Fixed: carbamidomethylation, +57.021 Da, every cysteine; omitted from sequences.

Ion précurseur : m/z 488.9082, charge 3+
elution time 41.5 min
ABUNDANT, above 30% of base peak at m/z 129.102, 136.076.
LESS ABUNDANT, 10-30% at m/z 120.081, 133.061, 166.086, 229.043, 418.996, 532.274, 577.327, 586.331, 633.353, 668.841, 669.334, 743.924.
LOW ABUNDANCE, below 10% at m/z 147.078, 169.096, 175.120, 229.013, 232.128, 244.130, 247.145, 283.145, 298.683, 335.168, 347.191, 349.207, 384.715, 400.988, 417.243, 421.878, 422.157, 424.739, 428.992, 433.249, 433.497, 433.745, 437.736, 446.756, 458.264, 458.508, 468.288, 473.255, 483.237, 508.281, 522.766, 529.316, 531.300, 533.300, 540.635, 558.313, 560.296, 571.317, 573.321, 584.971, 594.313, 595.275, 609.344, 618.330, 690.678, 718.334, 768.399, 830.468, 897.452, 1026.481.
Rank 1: KFYEEVHDLER
How sure: 0.99
Formula: C66H97N17O21 | Precursor error: -1.2 ppm | Matched intensity: 25% | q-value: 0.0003 | Precursor neutral mass: 1463.703 Da | Order not fixed by the main ion series: K1-F2, L9-E10
Peak identities:
- imm. F, 120.081
- imm. Y, 136.076
- y1, 175.120
- y5 2+, 335.168
- y3, 417.243
- internal-YEE, 422.157
- prec-NH3 3+, 483.237
- y4, 532.274
- y9 2+, 595.275
- y5, 669.334
- y6, 768.399
- y7, 897.452
- y8, 1026.481

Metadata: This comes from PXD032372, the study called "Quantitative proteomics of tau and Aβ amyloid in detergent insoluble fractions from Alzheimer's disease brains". Origin (species): Homo sapiens. Sample conditions: material: frontal cortex; clinical group: Alzheimer's disease. The proteins had been digested by Lys-N. Instrument used: Orbitrap Eclipse. Fragmentation used: HCD.